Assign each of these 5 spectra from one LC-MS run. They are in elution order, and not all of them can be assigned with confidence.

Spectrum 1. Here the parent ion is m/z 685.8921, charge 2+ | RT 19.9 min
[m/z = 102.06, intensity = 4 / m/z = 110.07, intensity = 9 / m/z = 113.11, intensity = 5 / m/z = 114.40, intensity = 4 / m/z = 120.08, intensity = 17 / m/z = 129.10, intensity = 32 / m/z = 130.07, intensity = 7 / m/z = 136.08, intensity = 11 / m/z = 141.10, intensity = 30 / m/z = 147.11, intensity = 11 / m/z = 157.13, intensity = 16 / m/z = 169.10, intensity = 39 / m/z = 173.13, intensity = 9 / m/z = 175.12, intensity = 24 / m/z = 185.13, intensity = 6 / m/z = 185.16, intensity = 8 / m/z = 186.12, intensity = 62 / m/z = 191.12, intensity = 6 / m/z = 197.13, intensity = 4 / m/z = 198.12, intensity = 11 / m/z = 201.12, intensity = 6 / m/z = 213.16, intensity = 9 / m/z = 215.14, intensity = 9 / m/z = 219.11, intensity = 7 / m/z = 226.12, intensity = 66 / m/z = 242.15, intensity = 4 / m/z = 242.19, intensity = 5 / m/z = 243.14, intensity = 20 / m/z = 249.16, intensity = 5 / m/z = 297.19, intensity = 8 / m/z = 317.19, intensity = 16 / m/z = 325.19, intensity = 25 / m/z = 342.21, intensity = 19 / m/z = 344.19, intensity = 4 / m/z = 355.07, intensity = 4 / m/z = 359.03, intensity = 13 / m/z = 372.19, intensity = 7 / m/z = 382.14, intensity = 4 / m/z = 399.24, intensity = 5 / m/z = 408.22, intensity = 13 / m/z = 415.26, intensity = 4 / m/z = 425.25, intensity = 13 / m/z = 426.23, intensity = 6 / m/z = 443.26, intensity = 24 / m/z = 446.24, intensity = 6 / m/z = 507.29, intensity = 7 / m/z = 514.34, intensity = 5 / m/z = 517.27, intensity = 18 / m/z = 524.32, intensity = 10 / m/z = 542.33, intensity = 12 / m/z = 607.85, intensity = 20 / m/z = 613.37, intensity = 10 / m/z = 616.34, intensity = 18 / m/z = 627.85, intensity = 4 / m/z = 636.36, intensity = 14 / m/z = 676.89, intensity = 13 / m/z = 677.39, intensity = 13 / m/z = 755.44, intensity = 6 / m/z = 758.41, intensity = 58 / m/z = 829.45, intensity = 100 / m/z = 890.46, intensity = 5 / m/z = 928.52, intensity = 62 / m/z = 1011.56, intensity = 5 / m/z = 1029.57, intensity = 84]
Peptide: VGK[Carbamidomethyl]TVAAAVAEAAR
ID confidence: 55%
Alternative assignments: [Carbamidomethyl]-VGKTVAAAVAEAAR, probability 15%
Peak assignments (top candidate):
y1: 175.12
y3: 317.19
y4: 446.24
y5: 517.27
y6: 616.34
y7^2: 344.19
y8: 758.41
y9: 829.45
y10: 928.52
y11: 1029.57
y12^2: 607.85
y13^2: 636.36
b3: 342.21
b4: 443.26
b5: 542.33
b6: 613.37
b8: 755.44
y11-H2O: 1011.56
b3-NH3: 325.19
b4-H2O: 425.25
b4-NH3: 426.23
b5-H2O: 524.32
a2: 129.10
a4: 415.26
a5: 514.34
parent-H2O^2: 676.89
int(TV-CO): 173.13
int(TV): 201.12
int(VAA): 242.15
int(GK[Carbamidomethyl]): 243.14
imm. E: 102.06
parent-H2O^2 M+1: 677.39

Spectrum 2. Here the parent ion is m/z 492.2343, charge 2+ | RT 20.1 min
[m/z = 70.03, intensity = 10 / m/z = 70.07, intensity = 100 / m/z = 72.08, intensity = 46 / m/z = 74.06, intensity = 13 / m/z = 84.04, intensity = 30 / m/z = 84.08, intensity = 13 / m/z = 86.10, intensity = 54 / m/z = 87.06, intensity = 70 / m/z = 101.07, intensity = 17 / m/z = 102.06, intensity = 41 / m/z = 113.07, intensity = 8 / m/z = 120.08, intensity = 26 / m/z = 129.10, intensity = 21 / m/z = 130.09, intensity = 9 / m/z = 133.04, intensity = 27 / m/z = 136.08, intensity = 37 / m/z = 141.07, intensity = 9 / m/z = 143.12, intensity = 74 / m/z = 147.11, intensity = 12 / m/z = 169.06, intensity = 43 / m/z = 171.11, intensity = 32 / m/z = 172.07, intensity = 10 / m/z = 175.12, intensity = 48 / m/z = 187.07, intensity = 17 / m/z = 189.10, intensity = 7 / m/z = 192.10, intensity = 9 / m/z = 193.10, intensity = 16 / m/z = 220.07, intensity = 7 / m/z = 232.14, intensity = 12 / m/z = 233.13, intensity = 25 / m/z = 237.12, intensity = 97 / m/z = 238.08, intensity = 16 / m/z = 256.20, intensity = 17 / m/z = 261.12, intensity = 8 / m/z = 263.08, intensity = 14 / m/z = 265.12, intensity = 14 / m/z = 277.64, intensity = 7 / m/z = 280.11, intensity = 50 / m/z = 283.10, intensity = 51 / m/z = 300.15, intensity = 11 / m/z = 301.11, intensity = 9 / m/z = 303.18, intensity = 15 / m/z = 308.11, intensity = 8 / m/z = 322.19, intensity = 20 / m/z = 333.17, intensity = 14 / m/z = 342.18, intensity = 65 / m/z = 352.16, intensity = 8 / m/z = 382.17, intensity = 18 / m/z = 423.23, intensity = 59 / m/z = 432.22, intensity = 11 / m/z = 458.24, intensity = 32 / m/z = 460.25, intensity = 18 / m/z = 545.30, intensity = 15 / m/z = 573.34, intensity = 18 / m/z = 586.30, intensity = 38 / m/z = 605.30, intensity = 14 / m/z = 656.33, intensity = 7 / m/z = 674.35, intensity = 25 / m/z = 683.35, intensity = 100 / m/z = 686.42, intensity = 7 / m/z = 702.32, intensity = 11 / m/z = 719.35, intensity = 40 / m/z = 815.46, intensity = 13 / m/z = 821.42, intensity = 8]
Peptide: TYNFPQ[Deamidated]GR
ID confidence: 85%
Alternative assignments: none
Peak assignments:
y1: 175.12
y2: 232.14
y4: 458.24
y5: 605.30
y6: 719.35
b2: 265.12
y6-NH3: 702.32
a1: 74.06
a2: 237.12
imm. P: 70.07
imm. N: 87.06
imm. F: 120.08
imm. Y: 136.08

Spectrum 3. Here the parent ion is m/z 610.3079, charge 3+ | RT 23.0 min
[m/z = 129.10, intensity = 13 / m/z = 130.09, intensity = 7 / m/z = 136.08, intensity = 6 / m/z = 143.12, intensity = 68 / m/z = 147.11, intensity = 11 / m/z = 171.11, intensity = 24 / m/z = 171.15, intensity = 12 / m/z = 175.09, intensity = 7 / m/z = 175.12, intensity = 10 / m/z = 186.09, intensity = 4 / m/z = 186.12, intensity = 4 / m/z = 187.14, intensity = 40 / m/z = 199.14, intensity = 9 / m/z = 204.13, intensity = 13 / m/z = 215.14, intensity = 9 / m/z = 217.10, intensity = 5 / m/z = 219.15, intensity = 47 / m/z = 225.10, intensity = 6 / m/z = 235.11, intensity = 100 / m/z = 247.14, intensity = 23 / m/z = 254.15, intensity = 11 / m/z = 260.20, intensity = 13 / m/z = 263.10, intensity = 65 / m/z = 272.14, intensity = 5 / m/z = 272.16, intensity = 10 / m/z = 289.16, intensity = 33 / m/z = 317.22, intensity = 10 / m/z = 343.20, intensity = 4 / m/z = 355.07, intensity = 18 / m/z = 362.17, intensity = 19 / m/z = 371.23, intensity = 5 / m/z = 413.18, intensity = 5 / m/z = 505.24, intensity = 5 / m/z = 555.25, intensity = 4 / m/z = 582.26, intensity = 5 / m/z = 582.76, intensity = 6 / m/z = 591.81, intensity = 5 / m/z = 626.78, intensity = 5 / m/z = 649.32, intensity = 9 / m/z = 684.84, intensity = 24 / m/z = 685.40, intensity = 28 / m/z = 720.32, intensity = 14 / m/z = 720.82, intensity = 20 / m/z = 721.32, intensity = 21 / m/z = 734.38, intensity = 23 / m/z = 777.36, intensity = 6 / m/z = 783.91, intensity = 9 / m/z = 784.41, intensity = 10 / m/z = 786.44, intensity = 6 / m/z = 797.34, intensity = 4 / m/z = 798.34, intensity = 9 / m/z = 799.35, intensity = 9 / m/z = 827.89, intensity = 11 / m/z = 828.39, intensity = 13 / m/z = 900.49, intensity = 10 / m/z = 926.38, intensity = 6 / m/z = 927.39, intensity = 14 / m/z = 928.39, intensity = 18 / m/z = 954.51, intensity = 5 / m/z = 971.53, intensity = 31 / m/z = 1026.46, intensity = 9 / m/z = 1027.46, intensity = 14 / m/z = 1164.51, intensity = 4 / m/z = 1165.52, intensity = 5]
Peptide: DFVVADENK[Carbamidomethyl]EHVEIK
ID confidence: 35%
Alternative assignments: DFVVADENKEH[Carbamidomethyl]VEIK, probability 25%; DFVVADENKE[Carbamidomethyl]HVEIK, probability 5%
Peak assignments (top candidate):
y1: 147.11
y2: 260.20
y9^2: 591.81
y10^2: 649.32
y11^2: 684.84
y12^2: 734.38
y13^2: 783.91
b2: 263.10
b3: 362.17
y1-H2O: 129.10
y1-NH3: 130.09
y3-H2O: 371.23
a2: 235.11
y13^2 M+1: 784.41

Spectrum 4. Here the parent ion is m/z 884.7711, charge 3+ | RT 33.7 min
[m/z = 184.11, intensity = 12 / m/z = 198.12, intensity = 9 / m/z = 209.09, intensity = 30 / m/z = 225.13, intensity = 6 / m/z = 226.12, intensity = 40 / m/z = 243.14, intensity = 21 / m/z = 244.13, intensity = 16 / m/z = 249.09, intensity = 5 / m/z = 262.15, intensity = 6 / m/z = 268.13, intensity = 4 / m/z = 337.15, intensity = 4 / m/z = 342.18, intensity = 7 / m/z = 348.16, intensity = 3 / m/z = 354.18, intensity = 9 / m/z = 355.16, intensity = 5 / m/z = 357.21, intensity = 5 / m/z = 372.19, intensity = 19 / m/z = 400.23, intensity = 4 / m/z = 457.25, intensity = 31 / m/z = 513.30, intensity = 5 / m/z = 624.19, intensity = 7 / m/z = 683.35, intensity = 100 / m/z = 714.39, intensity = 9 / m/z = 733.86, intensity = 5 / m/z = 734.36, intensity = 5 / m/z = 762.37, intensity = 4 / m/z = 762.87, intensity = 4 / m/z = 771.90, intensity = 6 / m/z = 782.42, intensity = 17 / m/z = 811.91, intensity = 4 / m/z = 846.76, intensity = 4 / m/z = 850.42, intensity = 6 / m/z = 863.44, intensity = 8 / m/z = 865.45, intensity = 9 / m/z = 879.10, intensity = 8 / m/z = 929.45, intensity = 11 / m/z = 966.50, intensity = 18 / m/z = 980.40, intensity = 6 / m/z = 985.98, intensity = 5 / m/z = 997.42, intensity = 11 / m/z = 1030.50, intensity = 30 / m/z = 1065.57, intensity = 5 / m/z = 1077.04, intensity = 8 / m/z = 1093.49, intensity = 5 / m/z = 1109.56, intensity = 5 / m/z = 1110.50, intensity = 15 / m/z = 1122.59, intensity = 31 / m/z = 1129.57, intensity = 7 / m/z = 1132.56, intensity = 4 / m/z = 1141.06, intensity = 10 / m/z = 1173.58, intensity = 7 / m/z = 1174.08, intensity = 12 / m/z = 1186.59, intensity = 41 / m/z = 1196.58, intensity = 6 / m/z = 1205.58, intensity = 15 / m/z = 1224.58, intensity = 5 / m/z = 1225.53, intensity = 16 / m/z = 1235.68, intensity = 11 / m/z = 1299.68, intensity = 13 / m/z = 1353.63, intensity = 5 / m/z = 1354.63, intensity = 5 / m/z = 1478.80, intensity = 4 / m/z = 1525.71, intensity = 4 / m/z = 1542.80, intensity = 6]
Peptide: NKEENGN[Ammonia-loss]DLIDKIGVTM[Oxidation]VPEGPAGR
ID confidence: 35%
Alternative assignments: NKEEN[Ammonia-loss]GNDLIDKIGVTM[Oxidation]VPEGPAGR, probability 35%
Peak assignments (top candidate):
y4: 400.23
y5: 457.25
y7: 683.35
y7^2: 342.18
y8: 782.42
y9: 929.45
y10: 1030.50
y11: 1129.57
y12: 1186.59
y13: 1299.68
y14^2: 714.39
y15: 1542.80
y15^2: 771.90
y22^2: 1141.06
y23^2: 1205.58
y24^3: 846.76
b2: 243.14
b3: 372.19
b9: 997.42
b10: 1110.50
b11: 1225.53
b12: 1353.63
b13^2: 733.86
b14^2: 762.37
b15^2: 811.91
y9-CH4SO: 865.45
y10-CH4SO: 966.50
y11-CH4SO: 1065.57
y12-CH4SO: 1122.59
y13-CH4SO: 1235.68
y15-CH4SO: 1478.80
y23-CH4SO^2: 1173.58
y23-H2O^2: 1196.58
b2-H2O: 225.13
b2-NH3: 226.12
b3-H2O: 354.18
b3-NH3: 355.16
b9-NH3: 980.40
b10-NH3: 1093.49
parent-CH4SO^3: 863.44
parent-NH3^3: 879.10
int(DK): 244.13
int(TM[Oxidation]): 249.09
int(VTM[Oxidation]): 348.16
int(IDK): 357.21
b13^2 M+1: 734.36
b14^2 M+1: 762.87
y23-CH4SO^2 M+1: 1174.08
b12 M+1: 1354.63

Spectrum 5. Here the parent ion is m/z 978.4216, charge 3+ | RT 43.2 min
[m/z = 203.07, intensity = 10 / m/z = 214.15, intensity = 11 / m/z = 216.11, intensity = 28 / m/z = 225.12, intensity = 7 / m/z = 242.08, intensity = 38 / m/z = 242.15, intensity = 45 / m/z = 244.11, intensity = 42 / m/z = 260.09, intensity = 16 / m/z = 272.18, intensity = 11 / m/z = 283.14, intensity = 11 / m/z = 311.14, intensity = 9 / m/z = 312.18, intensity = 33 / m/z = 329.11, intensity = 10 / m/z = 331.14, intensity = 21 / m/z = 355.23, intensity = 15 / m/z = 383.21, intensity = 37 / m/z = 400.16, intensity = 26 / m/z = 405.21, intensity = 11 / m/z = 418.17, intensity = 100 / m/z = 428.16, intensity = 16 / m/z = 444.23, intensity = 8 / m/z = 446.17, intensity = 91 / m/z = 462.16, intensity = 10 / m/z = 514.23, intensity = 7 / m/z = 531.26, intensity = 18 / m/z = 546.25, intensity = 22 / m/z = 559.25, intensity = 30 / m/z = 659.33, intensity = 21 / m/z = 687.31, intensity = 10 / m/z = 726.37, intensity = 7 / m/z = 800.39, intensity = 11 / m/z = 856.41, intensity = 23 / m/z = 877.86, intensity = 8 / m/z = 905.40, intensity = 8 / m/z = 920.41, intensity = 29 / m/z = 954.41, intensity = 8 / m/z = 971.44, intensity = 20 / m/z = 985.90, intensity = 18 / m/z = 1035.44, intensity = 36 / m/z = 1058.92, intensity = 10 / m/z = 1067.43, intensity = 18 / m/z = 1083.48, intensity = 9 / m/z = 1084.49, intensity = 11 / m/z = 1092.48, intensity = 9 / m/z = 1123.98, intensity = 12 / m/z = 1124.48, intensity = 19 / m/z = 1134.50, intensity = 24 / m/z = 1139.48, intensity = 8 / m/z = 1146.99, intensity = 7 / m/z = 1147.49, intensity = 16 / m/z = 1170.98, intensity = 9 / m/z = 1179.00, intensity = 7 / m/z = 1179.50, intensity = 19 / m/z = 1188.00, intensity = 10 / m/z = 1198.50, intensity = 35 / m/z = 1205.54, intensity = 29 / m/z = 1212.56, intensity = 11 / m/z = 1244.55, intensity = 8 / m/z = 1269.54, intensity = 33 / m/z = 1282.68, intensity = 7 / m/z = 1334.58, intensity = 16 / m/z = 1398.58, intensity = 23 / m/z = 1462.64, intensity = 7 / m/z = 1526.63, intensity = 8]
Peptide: DSGWIQLYSENNQEAYDNM[Oxidation]LM[Dioxidation]AHR
ID confidence: 90%
Alternative assignments: none
Peak assignments:
y2: 312.18
y3: 383.21
y4: 546.25
y5: 659.33
y7: 920.41
y8: 1035.44
y9: 1198.50
y10: 1269.54
y11: 1398.58
y12: 1526.63
y14^2: 877.86
y16^2: 985.90
y17^2: 1067.43
y18^2: 1123.98
y19^2: 1188.00
y20^2: 1244.55
b2: 203.07
b3: 260.09
b4: 446.17
b5: 559.25
b6: 687.31
b7: 800.39
y7-CH4SO: 856.41
y8-CH4SO: 971.44
y9-CH4SO: 1134.50
y10-CH4SO: 1205.54
y11-CH4SO: 1334.58
y12-CH4SO: 1462.64
y17-NH3^2: 1058.92
y19-H2O^2: 1179.00
y19-NH3^2: 1179.50
y20-CH4SO^2: 1212.56
b3-H2O: 242.08
b4-H2O: 428.16
a4: 418.17
a5: 531.26
int(IQ-CO): 214.15
int(GW-CO): 216.11
int(IQ): 242.15
int(GW): 244.11
int(SGW): 331.14
int(IQL): 355.23
int(QLY): 405.21
int(SGWI): 444.23
y18^2 M+1: 1124.48

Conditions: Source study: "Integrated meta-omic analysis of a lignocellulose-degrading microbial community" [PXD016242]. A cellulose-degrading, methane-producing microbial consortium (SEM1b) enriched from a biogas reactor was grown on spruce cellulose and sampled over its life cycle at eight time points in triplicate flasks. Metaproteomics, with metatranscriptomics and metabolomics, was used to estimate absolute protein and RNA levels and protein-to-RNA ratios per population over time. Recorded for this sample: organism: SEM1b microbial consortium (Ruminiclostridium thermocellum, Coprothermobacter proteolyticus, Methanothermobacter thermautotrophicus and others); material: cells from culture; medium: spruce cellulose medium; time: 23 h. The digestion used trypsin. Acquired on Q Exactive with HCD.